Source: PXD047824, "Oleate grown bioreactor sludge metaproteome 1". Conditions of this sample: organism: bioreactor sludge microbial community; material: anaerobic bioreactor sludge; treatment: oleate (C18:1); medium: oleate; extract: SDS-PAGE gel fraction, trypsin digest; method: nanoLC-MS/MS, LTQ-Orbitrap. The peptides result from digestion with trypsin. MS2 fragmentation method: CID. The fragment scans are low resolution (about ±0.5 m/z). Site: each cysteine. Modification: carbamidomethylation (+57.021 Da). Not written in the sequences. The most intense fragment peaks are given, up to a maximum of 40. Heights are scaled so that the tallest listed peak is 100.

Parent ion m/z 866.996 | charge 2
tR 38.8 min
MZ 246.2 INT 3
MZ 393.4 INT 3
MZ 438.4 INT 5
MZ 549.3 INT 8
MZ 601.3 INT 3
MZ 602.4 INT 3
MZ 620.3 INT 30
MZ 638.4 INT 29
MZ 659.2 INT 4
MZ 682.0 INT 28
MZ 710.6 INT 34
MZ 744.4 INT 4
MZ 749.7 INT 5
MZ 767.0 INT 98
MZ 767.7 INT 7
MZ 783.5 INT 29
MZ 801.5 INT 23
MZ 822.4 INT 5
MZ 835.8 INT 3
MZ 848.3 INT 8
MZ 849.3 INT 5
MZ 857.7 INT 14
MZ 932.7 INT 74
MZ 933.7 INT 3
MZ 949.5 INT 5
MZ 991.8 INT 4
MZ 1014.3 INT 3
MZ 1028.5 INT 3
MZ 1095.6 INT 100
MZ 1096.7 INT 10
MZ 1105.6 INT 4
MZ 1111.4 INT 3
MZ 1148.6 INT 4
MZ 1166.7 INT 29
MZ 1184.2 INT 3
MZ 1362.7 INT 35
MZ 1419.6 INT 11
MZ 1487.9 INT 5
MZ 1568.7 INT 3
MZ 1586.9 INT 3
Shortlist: {"TVLGPVAYPETVLFVK": "99%"}
Elemental formula: C84H133N17O22; Share of listed intensity explained: 88%; Precursor neutral mass: 1731.977 Da
Ions assigned: 246.2 -> y2 | 393.4 -> y3 | 549.3 -> b6-H2O | 620.3 -> b7-H2O | 638.4 -> b7 | 682.0 -> y12²⁺ | 710.6 -> y13²⁺ | 767.0 -> y14²⁺ | 783.5 -> b8-H2O | 801.5 -> b8 | 857.7 -> precursor-H2O²⁺ | 932.7 -> y8 | 933.7 -> y8 isotope | 1095.6 -> y9 | 1096.7 -> y9 isotope | 1148.6 -> y10-H2O | 1166.7 -> y10 | 1362.7 -> y12 | 1419.6 -> y13 | 1487.9 -> b14 | 1586.9 -> b15